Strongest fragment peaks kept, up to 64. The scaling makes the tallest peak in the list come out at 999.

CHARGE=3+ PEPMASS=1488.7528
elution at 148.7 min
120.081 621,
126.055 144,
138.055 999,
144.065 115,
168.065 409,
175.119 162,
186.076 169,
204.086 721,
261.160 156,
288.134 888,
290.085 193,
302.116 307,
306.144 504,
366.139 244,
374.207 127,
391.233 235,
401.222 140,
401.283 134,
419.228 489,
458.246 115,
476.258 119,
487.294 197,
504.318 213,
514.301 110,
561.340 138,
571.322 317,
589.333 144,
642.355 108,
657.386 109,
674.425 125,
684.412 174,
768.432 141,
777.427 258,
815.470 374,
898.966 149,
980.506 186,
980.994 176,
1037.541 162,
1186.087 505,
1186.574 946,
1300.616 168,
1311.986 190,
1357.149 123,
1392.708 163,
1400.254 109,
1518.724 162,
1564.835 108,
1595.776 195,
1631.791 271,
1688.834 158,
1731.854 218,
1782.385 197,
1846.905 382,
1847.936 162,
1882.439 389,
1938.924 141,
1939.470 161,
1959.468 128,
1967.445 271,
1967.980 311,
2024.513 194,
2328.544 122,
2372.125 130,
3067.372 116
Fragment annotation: 175.119 (y1+) | 401.283 (y3+) | 815.470 (y6+) | 898.966 (y14++) | 980.506 (y15++) | 1186.087 (y18++) | 1595.776 (y26++) | 306.144 (b3+) | 419.228 (b4+) | 589.333 (b6+) | 1967.980 (b35++) | 642.355 (y5-NH3+) | 288.134 (b3-H2O+) | 401.222 (b4-H2O+) | 514.301 (b5-H2O+) | 571.322 (b6-H2O+) | 684.412 (b7-H2O+) | 1959.468 (b35-NH3++) | 391.233 (a4+) | 561.340 (a6+) | 120.081 (immonium F)
Possible sequences:
- GTFLLGLAETSLAGVANHLLDC(triox)FIYEDQIRPQDREELLR (35%)

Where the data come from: This sample is of Mus musculus origin. Recorded for this sample: genotype: wild type; material: lung; extract: integral membrane fraction (carbonate-extracted); time: adult. For digestion, trypsin was used.